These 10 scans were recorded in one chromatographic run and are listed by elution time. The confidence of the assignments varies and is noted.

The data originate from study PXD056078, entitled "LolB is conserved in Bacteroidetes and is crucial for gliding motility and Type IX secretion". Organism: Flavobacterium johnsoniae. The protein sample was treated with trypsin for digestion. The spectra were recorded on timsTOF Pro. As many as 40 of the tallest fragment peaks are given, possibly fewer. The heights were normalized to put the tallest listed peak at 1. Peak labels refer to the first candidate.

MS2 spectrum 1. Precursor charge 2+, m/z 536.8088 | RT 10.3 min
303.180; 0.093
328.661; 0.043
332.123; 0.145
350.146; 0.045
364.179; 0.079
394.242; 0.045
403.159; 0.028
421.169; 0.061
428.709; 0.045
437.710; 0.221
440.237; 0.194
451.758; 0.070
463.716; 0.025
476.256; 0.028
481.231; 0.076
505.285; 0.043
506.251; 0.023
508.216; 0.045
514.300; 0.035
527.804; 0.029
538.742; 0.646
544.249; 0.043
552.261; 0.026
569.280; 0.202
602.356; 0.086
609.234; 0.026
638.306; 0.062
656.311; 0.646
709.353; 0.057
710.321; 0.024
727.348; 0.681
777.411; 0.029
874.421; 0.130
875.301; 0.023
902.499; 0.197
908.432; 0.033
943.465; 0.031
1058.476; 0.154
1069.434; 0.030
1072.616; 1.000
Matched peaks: none made
Top hit: not identified

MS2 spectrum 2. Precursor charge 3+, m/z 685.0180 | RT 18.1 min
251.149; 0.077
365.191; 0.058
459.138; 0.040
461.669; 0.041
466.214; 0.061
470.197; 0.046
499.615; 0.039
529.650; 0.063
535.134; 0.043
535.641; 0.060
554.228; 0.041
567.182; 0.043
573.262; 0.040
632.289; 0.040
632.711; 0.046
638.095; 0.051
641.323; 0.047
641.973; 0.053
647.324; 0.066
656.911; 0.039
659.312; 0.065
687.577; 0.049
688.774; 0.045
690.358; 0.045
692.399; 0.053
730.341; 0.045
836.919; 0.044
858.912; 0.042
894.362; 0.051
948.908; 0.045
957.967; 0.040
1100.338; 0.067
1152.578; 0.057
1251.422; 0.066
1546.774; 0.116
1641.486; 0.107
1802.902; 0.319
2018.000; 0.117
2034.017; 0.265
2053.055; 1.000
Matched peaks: 1802.902 [y15], 647.324 [y16(3+)], 251.149 [b2], 365.191 [b3], 692.399 [b6]
Top hit: LHNTLIESNEQENEKVR - 35%; else LSSKIYKSTSDIADYFSK - 20%; else something unlisted - 45%

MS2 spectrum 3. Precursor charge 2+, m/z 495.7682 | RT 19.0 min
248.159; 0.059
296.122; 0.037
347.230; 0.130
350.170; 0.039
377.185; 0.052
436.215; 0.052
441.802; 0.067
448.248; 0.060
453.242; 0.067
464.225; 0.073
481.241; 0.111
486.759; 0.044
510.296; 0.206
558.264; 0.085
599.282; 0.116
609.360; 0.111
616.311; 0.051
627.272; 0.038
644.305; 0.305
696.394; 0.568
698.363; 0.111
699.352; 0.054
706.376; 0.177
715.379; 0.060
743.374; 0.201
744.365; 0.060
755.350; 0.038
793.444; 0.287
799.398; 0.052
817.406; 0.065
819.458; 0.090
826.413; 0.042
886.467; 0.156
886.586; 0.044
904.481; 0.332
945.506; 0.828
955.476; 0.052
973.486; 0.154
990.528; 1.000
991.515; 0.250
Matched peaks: 347.230 [y3], 706.376 [y6], 819.458 [y7], 644.305 [b6], 627.272 [b6-17], 826.413 [b8-18], 616.311 [a6], 486.759 [precursor-18(2+)], 990.528 [precursor]
Top hit: NGLLDMTVK - 50%; else something unlisted - 50%

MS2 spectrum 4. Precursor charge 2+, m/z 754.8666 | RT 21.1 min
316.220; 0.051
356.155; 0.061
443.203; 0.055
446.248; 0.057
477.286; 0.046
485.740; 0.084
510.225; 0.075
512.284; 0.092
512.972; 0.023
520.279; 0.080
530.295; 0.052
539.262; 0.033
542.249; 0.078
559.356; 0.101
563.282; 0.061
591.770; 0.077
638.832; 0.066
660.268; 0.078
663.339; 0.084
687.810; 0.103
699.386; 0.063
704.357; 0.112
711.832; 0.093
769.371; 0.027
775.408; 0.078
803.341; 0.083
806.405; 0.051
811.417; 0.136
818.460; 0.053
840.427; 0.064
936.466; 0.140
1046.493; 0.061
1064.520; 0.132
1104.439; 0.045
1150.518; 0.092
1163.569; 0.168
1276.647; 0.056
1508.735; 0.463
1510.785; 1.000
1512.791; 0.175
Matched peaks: 559.356 [y5], 1064.520 [y9], 1163.569 [y10], 1276.647 [y11], 638.832 [y11(2+)], 1046.493 [y9-18], 803.341 [b7-18], 1104.439 [b10-17], 1508.735 [precursor]
Top hit: MTIVEC(+57.02)SEGNIKK - 75%; else something unlisted - 25%

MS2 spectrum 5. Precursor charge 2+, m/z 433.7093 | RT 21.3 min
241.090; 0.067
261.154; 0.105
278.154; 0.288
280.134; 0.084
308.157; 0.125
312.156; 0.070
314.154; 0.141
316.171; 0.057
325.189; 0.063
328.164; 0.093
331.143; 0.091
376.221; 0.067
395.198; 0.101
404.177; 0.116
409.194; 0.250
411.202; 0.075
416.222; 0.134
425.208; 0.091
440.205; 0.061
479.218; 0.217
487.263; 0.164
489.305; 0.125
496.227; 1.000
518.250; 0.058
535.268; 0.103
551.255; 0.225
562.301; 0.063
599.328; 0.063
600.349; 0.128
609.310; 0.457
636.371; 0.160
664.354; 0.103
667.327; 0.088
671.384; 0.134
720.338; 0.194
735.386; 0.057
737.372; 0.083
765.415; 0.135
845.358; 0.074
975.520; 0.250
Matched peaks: 278.154 [y2], 409.194 [y3], 496.227 [y4], 609.310 [y5], 737.372 [y6], 720.338 [y6-17]
Top hit: EQISMMK - 95%
Precursor error: +0.3 ppm; Stretches of unproven order: M6-K7

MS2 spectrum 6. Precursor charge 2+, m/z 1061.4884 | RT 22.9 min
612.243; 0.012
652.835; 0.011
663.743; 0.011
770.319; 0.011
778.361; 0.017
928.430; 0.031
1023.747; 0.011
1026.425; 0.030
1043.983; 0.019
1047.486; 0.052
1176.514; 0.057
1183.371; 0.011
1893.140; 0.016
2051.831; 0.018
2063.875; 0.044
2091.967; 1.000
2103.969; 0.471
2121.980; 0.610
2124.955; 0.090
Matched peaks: none made
Top hit: not identified

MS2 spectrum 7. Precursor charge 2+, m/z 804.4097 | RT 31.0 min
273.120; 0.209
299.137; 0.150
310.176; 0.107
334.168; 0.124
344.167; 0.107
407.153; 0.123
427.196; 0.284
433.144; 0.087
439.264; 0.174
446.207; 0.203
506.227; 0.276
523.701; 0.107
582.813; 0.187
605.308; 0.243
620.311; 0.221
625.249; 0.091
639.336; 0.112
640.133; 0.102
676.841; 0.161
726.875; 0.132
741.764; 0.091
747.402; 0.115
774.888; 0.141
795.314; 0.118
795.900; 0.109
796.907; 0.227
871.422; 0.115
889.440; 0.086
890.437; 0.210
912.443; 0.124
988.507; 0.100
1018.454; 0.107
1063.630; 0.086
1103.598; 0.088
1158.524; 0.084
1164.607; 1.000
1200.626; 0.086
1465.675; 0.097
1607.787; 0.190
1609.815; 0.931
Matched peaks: none made
Top hit: no peptide assigned

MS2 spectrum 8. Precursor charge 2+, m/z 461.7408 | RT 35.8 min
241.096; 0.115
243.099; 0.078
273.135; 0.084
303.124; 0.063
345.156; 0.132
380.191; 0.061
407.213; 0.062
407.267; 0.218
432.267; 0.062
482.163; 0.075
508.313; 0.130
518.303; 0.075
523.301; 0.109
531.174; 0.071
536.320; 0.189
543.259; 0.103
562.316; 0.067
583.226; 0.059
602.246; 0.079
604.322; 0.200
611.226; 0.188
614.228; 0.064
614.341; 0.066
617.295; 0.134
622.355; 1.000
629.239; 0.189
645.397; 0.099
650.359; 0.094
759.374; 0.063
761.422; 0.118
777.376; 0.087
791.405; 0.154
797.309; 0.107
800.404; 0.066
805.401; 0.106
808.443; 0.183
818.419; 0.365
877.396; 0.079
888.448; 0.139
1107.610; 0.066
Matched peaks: 407.267 [y3], 508.313 [y4], 622.355 [y5], 808.443 [y6], 791.405 [y6-17], 273.135 [a2]
Top hit: NWNTFLK - 85%; else something unlisted - 15%
Precursor error: -4.1 ppm; Protein: CTP synthase (pyrG, A5FHA4); Location: 279-285; Species: Flavobacterium johnsoniae; Stretches of unproven order: F5-K7

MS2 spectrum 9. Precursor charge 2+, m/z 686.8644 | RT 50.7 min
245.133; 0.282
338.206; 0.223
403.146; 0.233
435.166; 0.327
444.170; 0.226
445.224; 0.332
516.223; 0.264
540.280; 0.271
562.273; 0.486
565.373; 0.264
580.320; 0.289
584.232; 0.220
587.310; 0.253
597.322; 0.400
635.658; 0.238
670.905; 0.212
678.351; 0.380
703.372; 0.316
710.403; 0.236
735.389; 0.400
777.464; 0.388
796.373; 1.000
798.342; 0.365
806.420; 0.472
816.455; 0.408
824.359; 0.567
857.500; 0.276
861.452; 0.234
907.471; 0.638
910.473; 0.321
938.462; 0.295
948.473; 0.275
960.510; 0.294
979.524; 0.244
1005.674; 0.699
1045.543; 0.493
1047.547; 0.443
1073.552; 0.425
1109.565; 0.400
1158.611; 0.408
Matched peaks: none made
Top hit: unassigned

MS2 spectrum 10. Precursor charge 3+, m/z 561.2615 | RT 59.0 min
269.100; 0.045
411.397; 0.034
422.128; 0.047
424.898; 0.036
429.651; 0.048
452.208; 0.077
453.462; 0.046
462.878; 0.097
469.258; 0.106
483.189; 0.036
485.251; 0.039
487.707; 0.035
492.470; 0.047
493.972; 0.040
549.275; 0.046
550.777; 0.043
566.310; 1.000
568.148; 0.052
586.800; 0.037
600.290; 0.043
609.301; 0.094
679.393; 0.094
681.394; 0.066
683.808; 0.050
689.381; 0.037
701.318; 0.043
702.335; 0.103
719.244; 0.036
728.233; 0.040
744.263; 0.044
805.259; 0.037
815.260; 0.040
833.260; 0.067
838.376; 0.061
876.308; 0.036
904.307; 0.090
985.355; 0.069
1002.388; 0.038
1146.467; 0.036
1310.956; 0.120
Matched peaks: none made
Top hit: unassigned